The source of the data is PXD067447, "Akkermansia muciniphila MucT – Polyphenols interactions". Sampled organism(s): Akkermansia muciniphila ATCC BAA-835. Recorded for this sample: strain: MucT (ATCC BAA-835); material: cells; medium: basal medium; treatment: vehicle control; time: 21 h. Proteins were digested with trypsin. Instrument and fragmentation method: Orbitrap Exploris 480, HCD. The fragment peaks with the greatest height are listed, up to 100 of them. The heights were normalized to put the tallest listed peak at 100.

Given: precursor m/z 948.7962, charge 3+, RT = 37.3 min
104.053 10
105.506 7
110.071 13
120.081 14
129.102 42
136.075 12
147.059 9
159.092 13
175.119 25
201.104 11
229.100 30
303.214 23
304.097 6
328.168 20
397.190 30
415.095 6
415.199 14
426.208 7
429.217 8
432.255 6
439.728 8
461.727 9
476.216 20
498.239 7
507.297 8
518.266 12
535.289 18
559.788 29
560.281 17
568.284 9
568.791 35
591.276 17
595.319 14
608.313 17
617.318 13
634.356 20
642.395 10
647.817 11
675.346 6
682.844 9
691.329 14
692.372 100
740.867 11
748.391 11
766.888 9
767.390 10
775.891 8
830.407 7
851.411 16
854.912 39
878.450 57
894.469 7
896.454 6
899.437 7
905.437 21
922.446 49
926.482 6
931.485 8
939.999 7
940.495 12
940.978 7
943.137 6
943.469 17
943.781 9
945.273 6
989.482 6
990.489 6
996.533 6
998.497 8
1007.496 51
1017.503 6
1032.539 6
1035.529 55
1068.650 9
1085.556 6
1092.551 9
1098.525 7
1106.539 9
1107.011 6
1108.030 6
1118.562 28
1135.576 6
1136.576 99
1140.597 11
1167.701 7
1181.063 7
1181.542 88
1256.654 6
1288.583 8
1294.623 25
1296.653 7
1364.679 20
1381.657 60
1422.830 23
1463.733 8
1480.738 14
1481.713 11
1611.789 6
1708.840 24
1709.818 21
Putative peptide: KGSYVVNCAITPMVSLC(pam)EWPYEKR
Chance of being right: 0.90
Molecular formula: C127H198N32O36S3; Error: -5.0 ppm; Share of listed intensity explained: 72%; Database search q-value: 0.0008; Source protein: Cytidyltransferase-related domain protein (Amuc_1591, B2ULM4); Position in protein: 163-186; Protein's organism: Akkermansia muciniphila
Annotated peaks: 104.053 imm. M, 136.075 imm. Y, 159.092 imm. W, 175.119 y1, 201.104 int PM-28, 229.100 int PM, 303.214 y2, 304.097 int C(pam)E, 328.168 int PMV, 415.199 int PMVS, 426.208 b8(2+), 429.217 int TPMV, 432.255 y3, 439.728 y6(2+), 461.727 b9(2+), 507.297 a5, 518.266 b10(2+), 535.289 b5, 559.788 b11-18(2+), 560.281 b11-17(2+), 568.791 b11(2+), 591.276 y8(2+), 595.319 y4, 608.313 b12-18(2+), 617.318 b12(2+), 634.356 b6, 647.817 y9(2+), 675.346 y5-17, 682.844 b13(2+), 691.329 y10(2+), 692.372 y5, 740.867 y11(2+), 748.391 b7, 766.888 b15-18(2+), 767.390 b15-18(2+)+i, 775.891 b15(2+), 851.411 b8, 854.912 y13(2+), 878.450 y6, 905.437 y14(2+), 922.446 b9, 989.482 y7-18, 990.489 y7-18+i, 1007.496 y7, 1035.529 b10, 1118.562 b11-18, 1136.576 b11, 1181.542 y8, 1294.623 y9, 1364.679 b13, 1381.657 y10, 1463.733 b14, 1480.738 y11